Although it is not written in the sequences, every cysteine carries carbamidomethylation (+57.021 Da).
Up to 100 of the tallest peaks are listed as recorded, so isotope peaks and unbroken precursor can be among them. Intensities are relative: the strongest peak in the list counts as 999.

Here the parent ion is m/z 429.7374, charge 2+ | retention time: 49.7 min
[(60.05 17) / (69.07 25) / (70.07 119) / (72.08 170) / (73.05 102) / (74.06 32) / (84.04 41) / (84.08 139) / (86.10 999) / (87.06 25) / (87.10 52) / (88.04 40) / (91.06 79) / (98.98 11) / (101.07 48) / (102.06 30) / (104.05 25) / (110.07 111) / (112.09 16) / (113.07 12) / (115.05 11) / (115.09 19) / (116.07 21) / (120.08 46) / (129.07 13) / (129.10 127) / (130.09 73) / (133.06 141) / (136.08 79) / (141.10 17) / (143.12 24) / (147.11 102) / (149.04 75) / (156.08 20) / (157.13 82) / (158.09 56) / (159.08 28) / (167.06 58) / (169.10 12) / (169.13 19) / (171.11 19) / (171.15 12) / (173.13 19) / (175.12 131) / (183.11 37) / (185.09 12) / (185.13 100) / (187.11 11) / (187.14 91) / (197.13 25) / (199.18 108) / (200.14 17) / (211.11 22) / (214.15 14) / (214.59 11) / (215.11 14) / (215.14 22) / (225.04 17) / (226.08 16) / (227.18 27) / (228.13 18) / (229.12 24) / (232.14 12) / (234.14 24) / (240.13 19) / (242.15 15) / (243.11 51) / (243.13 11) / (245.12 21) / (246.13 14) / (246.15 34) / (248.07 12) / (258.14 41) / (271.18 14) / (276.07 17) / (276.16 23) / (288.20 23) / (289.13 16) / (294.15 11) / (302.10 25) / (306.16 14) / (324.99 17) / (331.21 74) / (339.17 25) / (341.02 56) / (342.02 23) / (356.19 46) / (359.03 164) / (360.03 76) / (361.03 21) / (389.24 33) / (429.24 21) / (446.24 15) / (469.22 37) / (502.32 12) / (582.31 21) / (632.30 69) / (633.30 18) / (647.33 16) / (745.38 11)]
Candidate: ILGEDVGR
How sure: more likely than not, 80%
Precursor neutral mass: 857.460 Da
Fragment matches:
175.12 y(1)
232.14 y(2)
331.21 y(3)
446.24 y(4)
632.30 y(6)
745.38 y(7)
227.18 b(2)
158.09 y(1)-NH3
215.11 y(2)-NH3
199.18 a(2)
302.10 int GED
72.08 immonium V
84.04 immonium E-H2O
86.10 immonium L/I
88.04 immonium D
102.06 immonium E
112.09 immonium R-NH3
87.10 immonium L/I isotope
633.30 y(6) isotope

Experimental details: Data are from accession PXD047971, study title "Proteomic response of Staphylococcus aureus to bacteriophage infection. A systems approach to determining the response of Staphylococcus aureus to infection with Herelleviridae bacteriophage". The biological source of the sample is Staphylococcus aureus. Digested with trypsin. Note that the instrument was Q Exactive HF.